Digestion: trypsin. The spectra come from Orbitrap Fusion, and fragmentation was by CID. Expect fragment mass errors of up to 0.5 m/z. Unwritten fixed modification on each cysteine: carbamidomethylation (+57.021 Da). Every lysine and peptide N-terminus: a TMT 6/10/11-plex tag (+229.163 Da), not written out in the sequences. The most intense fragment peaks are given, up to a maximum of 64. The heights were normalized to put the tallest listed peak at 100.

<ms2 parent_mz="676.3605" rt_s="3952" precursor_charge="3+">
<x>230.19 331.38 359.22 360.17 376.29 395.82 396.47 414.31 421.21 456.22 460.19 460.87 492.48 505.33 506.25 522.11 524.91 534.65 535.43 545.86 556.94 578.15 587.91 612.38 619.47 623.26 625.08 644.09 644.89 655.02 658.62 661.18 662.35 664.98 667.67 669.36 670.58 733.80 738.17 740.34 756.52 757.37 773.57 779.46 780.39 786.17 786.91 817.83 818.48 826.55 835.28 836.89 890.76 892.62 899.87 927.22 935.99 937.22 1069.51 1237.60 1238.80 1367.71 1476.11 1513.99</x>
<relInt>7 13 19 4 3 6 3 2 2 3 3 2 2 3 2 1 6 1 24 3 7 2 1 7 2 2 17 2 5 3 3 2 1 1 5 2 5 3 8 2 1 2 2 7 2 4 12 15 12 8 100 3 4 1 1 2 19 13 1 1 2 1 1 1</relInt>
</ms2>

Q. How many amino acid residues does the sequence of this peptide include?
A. Residue count: 13.

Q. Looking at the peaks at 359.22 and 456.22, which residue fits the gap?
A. The gap comes to 97.00. The residue that fits is proline (P), residue mass 97.05.

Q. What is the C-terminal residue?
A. Residue: lysine (K).

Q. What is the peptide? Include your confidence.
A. EPPPELSEEEREK
Confidence: 99%

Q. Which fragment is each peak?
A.
| m/z | ion |
|---|---|
| 331.38 | y3²⁺ or a1 |
| 359.22 | b1 |
| 360.17 | b1 iso1 |
| 376.29 | y1 |
| 395.82 | y4²⁺ |
| 456.22 | b2 |
| 505.33 | y2 |
| 535.43 | b3-H2O |
| 545.86 | b8-H2O²⁺ |
| 625.08 | y8²⁺ |
| 670.58 | precursor-H2O³⁺ |
| 738.17 | y10²⁺ |
| 779.46 | b5 |
| 780.39 | b5 iso1 |
| 817.83 | b12-H2O²⁺ or b12-NH3²⁺ |
| 826.55 | b12²⁺ |
| 835.28 | y12²⁺ |
| 1237.60 | b9 |

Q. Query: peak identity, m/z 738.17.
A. What appears at m/z 738.17 is y10²⁺, namely the last 10 residues (PELSEEEREK), charge 2+.

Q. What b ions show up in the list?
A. b1, b2, b5, b9 and b12.

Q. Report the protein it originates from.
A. Hsp70-Hsp90 organizing protein 2 (PAPYR_10873, A0ABQ8U510), residues 437 to 449.

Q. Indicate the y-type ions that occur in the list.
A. y1, y2, y4, y8, y10 and y12.